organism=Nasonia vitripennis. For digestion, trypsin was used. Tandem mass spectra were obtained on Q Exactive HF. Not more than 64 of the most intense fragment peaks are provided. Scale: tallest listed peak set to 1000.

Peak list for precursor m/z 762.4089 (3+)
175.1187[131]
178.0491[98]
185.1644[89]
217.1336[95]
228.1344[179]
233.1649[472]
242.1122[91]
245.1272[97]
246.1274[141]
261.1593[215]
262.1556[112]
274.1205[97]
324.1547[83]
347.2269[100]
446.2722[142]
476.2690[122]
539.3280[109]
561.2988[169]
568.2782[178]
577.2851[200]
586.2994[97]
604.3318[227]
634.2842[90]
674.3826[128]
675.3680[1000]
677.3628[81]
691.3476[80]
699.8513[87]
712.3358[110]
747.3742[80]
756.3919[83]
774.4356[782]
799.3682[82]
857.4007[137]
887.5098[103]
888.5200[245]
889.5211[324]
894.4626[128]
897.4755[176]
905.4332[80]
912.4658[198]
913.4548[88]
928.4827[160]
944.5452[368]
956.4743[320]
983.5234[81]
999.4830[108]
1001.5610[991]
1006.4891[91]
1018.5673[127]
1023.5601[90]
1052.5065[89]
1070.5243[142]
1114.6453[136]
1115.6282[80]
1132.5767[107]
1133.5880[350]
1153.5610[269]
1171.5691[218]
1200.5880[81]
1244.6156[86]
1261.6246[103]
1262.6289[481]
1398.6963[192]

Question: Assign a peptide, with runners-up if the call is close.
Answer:
1) FGGAELHSISATLGGLVAQETVK 0.99

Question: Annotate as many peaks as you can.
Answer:
347.2269 y3
476.2690 y4
604.3318 y5
675.3680 y6
774.4356 y7
887.5098 y8
944.5452 y9
1001.5610 y10
1114.6453 y11
712.3358 b7
799.3682 b8
912.4658 b9
999.4830 b10
1070.5243 b11
1171.5691 b12
586.2994 b12²⁺
1398.6963 b15
699.8513 b15²⁺
756.3919 b16²⁺
1052.5065 b11-H2O
1153.5610 b12-H2O
577.2851 b12-H2O²⁺
228.1344 internal-LGG
Apparently also in the isolation window: LFEDEITLDALSR/2 at m/z 761.39, with y1 175.1187, b2 261.1593, y4 446.2722, y5 561.2988, y6 674.3826, y10 1132.5767, y11 1261.6246